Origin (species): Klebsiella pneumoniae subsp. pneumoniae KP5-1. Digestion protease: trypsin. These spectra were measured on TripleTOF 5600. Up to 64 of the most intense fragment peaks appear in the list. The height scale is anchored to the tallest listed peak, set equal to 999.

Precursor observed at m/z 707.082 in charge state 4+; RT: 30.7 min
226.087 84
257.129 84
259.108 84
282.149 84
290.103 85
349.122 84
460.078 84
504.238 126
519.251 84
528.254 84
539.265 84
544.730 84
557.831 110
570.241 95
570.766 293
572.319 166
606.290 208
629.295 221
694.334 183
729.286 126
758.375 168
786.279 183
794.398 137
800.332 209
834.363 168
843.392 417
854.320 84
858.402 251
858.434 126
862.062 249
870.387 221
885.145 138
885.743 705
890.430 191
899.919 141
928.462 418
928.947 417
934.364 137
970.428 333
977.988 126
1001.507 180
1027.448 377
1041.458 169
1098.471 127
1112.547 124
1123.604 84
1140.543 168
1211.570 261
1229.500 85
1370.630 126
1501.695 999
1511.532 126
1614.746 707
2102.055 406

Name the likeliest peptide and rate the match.
GLADDDHFVGLAIDEDRQPELTNER
Assignment confidence: near certain

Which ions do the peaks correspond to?
519.251 = y4 | 570.766 = b11²⁺ | 606.290 = b12²⁺ | 629.295 = y10²⁺ | 843.392 = y14²⁺ | 858.434 = y7 | 862.062 = y22³⁺ | 885.743 = y23³⁺ | 928.462 = y16²⁺ | 970.428 = b9 | 977.988 = y17²⁺ | 1027.448 = b10 | 1112.547 = a11 | 1140.543 = b11 | 1211.570 = b12 | 1501.695 = y12 | 1614.746 = y13 | 2102.055 = y18

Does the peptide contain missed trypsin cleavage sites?
1, namely after R17.

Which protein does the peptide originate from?
Flavodoxin (fldA, O07026), residues 132 to 156 (not unique: other genes encoding it, 2).

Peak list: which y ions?
y4, y7, y10, y12, y13, y14, y16, y17, y18, y22 and y23.

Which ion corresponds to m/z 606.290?
m/z 606.290 is due to b12²⁺, that is, the first 12 residues (GLADDDHFVGLA), charge 2+.